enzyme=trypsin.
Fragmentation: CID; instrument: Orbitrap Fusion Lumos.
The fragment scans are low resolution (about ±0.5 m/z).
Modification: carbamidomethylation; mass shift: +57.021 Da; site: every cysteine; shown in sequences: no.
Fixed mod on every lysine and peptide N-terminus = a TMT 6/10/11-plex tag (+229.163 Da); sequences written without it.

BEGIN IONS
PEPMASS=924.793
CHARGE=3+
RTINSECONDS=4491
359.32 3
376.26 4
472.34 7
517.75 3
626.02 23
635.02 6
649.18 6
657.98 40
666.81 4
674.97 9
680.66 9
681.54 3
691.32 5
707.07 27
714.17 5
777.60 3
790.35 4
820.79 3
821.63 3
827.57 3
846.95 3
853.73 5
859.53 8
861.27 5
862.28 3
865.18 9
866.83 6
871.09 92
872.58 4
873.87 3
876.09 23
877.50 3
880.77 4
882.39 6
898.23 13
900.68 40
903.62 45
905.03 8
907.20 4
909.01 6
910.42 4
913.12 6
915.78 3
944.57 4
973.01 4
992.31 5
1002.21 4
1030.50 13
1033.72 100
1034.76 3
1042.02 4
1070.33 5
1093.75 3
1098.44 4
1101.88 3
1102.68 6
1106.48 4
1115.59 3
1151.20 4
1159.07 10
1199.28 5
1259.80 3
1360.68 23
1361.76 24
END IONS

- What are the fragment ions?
  - 376.26: y1
- 790.35: y4
- 707.07: y9^2
- 1151.20: y17^2
- 472.34: b2
- 1360.68: b10
- 680.66: b10^2
- 657.98: y9-H3PO4^2
- 1159.07: y18-H3PO4^2

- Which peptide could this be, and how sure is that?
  {"ELPPELSHLDPNS[+79.9663]PM[+15.9949]REEK": 0.99}

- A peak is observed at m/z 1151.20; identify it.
  The signal at m/z 1151.20 corresponds to y17^2, namely the last 17 residues (PPELSHLDPNSPMREEK), charge 2+.

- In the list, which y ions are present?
  y1, y4, y9 and y17.

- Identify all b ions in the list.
  b2 and b10.